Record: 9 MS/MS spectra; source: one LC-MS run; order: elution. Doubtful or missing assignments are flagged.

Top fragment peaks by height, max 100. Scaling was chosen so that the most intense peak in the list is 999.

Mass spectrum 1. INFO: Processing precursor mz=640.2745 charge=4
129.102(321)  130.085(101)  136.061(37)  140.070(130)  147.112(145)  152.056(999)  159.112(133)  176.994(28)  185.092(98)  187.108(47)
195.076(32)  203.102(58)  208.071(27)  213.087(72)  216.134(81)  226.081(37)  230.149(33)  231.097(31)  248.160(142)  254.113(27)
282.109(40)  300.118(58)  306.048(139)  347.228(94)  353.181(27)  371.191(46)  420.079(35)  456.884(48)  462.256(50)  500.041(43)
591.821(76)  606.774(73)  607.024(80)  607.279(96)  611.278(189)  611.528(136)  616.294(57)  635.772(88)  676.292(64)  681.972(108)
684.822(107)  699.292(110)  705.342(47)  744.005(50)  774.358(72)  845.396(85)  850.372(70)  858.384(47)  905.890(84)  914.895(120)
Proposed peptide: ETSVSKEDTDHEEKAS(ph)NEDVTK (confidence 99%)
Precursor mass error: -0.6 ppm | Explained intensity: 37% | Protein's organism: Homo sapiens | Neutral mass: 2557.069 Da
Annotated peaks: 147.112: y1, 248.160: y2, 347.228: y3, 462.256: y4, 705.342: y6, 353.181: y6++, 231.097: b2, 129.102: y1-H2O, 130.085: y1-NH3, 230.149: y2-H2O, 774.358: y7-H3PO4, 845.396: y8-H3PO4, 616.294: y11-H3PO4++, 684.822: y12-H3PO4++, 850.372: y15-H3PO4++, 914.895: y16-H3PO4++, 213.087: b2-H2O, 300.118: b3-H2O, 858.384: b8-H2O, 203.102: a2, 635.772: precursor-H2O++++

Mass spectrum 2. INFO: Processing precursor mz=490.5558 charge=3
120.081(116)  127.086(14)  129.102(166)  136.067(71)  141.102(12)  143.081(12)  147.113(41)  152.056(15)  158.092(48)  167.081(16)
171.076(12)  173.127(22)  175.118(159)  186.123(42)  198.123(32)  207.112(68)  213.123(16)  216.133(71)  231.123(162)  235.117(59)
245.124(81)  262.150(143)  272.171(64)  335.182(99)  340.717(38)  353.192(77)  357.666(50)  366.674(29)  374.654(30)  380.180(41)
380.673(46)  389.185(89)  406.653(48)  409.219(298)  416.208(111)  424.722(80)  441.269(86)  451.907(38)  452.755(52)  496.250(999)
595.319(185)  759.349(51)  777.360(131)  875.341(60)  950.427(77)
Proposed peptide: SKHPS(ph)GSNVSFSR (confidence 65%); alternatively SKHPSGS(ph)NVSFSR (confidence 30%)
Same sequence; the site is what is uncertain.
Protein's organism: Homo sapiens | Neutral mass: 1468.646 Da
Annotated peaks (best match): 175.118: y1, 262.150: y2, 409.219: y3, 496.250: y4, 595.319: y5, 216.133: b2, 353.192: b3, 875.341: b8, 158.092: y1-NH3, 245.124: y2-NH3, 198.123: b2-H2O, 335.182: b3-H2O, 777.360: b8-H3PO4, 389.185: b8-H3PO4++, 235.117: internal HP, 120.081: Imm-F

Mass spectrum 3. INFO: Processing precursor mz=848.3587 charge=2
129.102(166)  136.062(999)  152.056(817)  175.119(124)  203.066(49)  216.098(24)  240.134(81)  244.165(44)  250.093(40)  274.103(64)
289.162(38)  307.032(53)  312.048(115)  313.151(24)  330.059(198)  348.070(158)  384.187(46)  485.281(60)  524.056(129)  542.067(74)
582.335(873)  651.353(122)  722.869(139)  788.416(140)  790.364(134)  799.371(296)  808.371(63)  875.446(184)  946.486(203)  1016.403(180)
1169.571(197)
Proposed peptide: SDATNYASHS(ph)PPVNR (confidence 99%)
Precursor mass error: -1.3 ppm | Explained intensity: 40% | Protein's organism: Homo sapiens | Neutral mass: 1694.703 Da
Annotated peaks: 175.119: y1, 289.162: y2, 485.281: y4, 582.335: y5, 203.066: b2, 274.103: b3, 651.353: y6-H3PO4, 788.416: y7-H3PO4, 875.446: y8-H3PO4, 946.486: y9-H3PO4, 1016.403: b10-H3PO4, 799.371: precursor-H3PO4++

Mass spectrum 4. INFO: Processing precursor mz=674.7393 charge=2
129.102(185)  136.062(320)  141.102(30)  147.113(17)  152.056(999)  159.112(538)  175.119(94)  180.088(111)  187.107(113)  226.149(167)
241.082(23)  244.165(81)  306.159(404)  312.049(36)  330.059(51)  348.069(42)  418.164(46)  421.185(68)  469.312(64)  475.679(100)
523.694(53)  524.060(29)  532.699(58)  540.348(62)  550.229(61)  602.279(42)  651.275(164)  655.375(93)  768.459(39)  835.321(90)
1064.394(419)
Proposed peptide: SVGGDS(ph)DTEDMR (confidence 99%)
Precursor mass error: -0.7 ppm | Explained intensity: 47% | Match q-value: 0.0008 | Protein's organism: Homo sapiens | Neutral mass: 1347.464 Da
Annotated peaks: 175.119: y1, 306.159: y2, 421.185: y3, 550.229: y4, 651.275: y5, 187.107: b2, 835.321: y7-H3PO4, 418.164: y7-H3PO4++, 475.679: y8-H3PO4++, 1064.394: y10-H3PO4, 532.699: y10-H3PO4++, 159.112: a2

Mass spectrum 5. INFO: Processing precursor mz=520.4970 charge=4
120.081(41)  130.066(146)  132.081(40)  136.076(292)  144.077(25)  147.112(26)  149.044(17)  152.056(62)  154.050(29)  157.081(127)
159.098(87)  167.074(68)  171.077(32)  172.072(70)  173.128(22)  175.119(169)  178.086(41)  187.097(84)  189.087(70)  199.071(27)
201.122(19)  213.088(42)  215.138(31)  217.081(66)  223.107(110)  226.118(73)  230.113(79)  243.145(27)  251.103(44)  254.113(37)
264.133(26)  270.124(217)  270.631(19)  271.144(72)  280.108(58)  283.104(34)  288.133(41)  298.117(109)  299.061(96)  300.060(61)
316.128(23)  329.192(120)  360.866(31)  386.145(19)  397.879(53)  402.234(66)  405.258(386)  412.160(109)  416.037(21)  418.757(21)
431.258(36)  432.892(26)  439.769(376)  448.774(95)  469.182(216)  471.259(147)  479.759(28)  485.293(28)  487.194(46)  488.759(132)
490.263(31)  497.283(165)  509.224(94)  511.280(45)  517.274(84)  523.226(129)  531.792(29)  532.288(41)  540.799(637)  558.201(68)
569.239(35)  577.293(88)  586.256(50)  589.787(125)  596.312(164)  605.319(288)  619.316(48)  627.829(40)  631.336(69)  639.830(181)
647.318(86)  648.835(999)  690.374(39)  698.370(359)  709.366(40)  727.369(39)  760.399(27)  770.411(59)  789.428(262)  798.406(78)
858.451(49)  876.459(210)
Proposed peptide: EWNGVVSESDS(ph)PVKRPGR (confidence 99%)
Precursor mass error: +0.3 ppm | Explained intensity: 50% | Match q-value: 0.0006 | Protein's organism: Homo sapiens | Neutral mass: 2077.959 Da
Annotated peaks: 175.119: y1, 329.192: y3, 485.293: y4, 405.258: y7++, 488.759: y8++, 589.787: y10++, 316.128: b2, 487.194: b4, 586.256: b5, 439.769: y8-H3PO4++, 497.283: y9-H3PO4++, 540.799: y10-H3PO4++, 605.319: y11-H3PO4++, 648.835: y12-H3PO4++, 698.370: y13-H3PO4++, 298.117: b2-H2O, 412.160: b3-H2O, 469.182: b4-H2O, 569.239: b5-NH3, 288.133: a2, 144.077: internal NG-CO, 172.072: internal NG, 189.087: internal SE-CO, 199.071: internal SE-H2O, 217.081: internal SE

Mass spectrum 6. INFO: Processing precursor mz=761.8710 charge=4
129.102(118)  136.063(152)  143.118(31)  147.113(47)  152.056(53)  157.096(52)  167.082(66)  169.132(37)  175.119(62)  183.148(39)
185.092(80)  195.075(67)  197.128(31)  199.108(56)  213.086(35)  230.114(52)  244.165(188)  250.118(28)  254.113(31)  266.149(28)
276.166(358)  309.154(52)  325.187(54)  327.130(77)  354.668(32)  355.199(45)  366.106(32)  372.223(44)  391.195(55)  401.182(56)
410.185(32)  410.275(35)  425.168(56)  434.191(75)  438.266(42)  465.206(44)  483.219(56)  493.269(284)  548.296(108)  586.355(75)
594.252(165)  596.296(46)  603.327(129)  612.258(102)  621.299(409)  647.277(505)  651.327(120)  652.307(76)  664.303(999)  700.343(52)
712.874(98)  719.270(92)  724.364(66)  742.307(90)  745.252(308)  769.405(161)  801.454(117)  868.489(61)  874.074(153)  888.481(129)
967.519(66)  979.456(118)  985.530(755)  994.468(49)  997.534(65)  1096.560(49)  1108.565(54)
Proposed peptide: QTDPST(ph)PQQESSKPLGGIQPSSQTIQPK (confidence 55%); alternatively QTDPS(ph)TPQQESSKPLGGIQPSSQTIQPK (confidence 25%); alternatively QTDPSTPQQESS(ph)KPLGGIQPSSQTIQPK (confidence 5%); alternatively QTDPSTPQQES(ph)SKPLGGIQPSSQTIQPK (confidence 5%)
Same sequence; the site is what is uncertain.
Protein's organism: Homo sapiens | Neutral mass: 3043.455 Da
Annotated peaks (best match): 147.113: y1, 244.165: y2, 372.223: y3, 586.355: y5, 888.481: y8, 985.530: y9, 493.269: y9++, 230.114: b2, 129.102: y1-H2O, 355.199: y3-NH3, 967.519: y9-H2O, 1096.560: y10-NH3, 548.296: y10-H2O++, 213.086: b2-NH3, 327.130: b3-H2O, 425.168: b4-NH3, 612.258: b6-H3PO4, 325.187: internal PLGG, 366.106: internal PST(ph), 483.219: internal PQQE, 719.270: internal PST(ph)PQQ

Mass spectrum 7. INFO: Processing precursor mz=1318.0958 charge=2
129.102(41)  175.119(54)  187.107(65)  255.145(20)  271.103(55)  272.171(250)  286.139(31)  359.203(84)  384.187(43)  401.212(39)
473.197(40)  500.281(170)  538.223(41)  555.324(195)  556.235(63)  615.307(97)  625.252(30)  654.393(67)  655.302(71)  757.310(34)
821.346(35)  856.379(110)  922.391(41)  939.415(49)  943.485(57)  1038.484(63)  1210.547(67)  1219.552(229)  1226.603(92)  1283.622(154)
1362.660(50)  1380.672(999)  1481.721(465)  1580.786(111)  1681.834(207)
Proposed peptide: SNS(ph)IDGSNVTVTPGPGEQTVDVEPR (confidence 50%); alternatively SNSIDGS(ph)NVTVTPGPGEQTVDVEPR (confidence 25%); alternatively S(ph)NSIDGSNVTVTPGPGEQTVDVEPR (confidence 20%)
Same sequence; the site is what is uncertain.
Protein's organism: Homo sapiens | Neutral mass: 2634.177 Da
Annotated peaks (best match): 175.119: y1, 272.171: y2, 401.212: y3, 500.281: y4, 615.307: y5, 943.485: y8, 1226.603: y11, 1283.622: y12, 1380.672: y13, 1481.721: y14, 1580.786: y15, 1681.834: y16, 255.145: y2-NH3, 1362.660: y13-H2O, 271.103: b3-H3PO4, 384.187: b4-H3PO4, 556.235: b6-H3PO4, 757.310: b8-H3PO4, 856.379: b9-H3PO4, 286.139: internal IDG

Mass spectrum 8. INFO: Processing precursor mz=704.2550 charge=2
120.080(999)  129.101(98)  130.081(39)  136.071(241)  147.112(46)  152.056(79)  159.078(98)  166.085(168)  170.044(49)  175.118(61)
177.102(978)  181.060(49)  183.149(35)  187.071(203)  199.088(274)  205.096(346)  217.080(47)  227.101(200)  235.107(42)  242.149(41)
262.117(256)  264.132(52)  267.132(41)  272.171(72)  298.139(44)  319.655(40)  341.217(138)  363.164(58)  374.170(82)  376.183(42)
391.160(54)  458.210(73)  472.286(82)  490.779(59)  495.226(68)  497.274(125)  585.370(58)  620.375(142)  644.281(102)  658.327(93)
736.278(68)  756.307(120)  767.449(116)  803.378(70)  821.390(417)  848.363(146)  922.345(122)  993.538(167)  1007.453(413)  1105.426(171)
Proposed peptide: GFGEYS(ph)RS(ph)PTF (confidence 80%); alternatively GFGEY(ph)SRS(ph)PTF (confidence 10%)
Same sequence; the site is what is uncertain.
Protein's organism: Homo sapiens | Neutral mass: 1406.495 Da
Annotated peaks (best match): 166.085: y1, 267.132: y2, 205.096: b2, 262.117: b3, 391.160: b4, 756.307: y6-H3PO4, 1105.426: y9-H3PO4, 177.102: a2, 363.164: a4, 187.071: internal GE, 120.080: Imm-F

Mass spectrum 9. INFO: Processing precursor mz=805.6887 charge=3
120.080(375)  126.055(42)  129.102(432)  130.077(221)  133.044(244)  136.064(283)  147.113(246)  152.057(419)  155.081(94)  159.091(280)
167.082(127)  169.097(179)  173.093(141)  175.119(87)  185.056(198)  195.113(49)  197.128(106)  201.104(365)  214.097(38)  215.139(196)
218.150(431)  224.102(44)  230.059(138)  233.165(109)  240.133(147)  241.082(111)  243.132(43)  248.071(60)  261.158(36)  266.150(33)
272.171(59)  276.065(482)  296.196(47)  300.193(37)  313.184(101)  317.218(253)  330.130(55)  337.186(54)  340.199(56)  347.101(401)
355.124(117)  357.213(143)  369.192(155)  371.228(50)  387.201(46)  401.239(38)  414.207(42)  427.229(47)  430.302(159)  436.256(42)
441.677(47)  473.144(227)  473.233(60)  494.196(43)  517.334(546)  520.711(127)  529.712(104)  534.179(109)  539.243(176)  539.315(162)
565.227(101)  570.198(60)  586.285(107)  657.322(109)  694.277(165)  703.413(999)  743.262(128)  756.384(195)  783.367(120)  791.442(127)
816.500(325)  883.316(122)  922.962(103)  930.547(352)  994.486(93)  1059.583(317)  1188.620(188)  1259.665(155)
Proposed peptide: C(cam)DAGS(ph)PSKDSAAEENLWSLVAK (confidence 95%)
Precursor mass error: -0.8 ppm | Explained intensity: 56% | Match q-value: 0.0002 | Protein's organism: Homo sapiens | Neutral mass: 2414.044 Da
Annotated peaks: 147.113: y1, 218.150: y2, 317.218: y3, 430.302: y4, 517.334: y5, 703.413: y6, 816.500: y7, 930.547: y8, 1059.583: y9, 1188.620: y10, 1259.665: y11, 276.065: b2, 347.101: b3, 743.262: b14++, 129.102: y1-H2O, 300.193: y3-NH3, 473.144: b5-H3PO4, 570.198: b6-H3PO4, 494.196: b10-H3PO4++, 534.179: b10-H2O++, 529.712: b11-H3PO4++, 565.227: b12-H3PO4++, 694.277: b14-H3PO4++, 133.044: a1, 248.071: a2, 330.130: internal AEE, 369.192: internal LWS-H2O, 371.228: internal SLVA, 387.201: internal LWS, 586.285: internal PSKDSA, 159.091: Imm-W

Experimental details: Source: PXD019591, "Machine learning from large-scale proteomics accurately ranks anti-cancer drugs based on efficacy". Species of origin: Homo sapiens. Conditions of this sample: material: cancer cell line. Protease: trypsin. What were the spectra measured on? Q Exactive Plus.